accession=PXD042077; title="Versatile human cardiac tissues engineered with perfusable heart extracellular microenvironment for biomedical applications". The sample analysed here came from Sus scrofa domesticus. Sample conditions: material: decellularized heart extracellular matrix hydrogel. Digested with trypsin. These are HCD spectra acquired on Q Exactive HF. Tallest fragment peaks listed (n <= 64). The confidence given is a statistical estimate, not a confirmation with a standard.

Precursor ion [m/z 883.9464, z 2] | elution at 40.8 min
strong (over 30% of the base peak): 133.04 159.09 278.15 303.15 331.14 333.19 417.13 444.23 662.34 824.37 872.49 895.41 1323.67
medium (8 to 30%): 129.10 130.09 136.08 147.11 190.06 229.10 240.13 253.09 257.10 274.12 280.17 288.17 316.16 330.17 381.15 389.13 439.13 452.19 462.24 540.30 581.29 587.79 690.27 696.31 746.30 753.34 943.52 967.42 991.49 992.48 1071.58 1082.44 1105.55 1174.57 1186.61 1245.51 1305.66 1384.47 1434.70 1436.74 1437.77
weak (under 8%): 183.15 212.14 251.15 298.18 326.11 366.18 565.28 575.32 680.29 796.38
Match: (+57.02)-C(+57.02)LIHDGAAPISLEWK
How sure: more likely than not, 70%
Measured neutral mass: 1765.878 Da
Annotation:
- 147.11: y1
- 333.19: y2
- 462.24: y3
- 575.32: y4
- 872.49: y7
- 943.52: y8
- 1071.58: y10
- 1186.61: y11
- 1323.67: y12
- 1436.74: y13
- 331.14: b2
- 444.23: b3
- 581.29: b4
- 696.31: b5
- 753.34: b6
- 824.37: b7
- 895.41: b8
- 1105.55: b10
- 1305.66: b12
- 1434.70: b13
- 129.10: y1-H2O
- 130.09: y1-NH3
- 316.16: y2-NH3
- 1174.57: b11-H2O
- 587.79: b11-H2O²⁺
- 190.06: a1
- 303.15: a2
- 796.38: a7
- 240.13: internal-AAP
- 251.15: internal-IH
- 253.09: internal-HD
- 330.17: internal-SLE
- 366.18: internal-IHD
- 381.15: internal-HDGA
- 540.30: internal-PISLE
- 133.04: Imm-C(cam)
- 159.09: Imm-W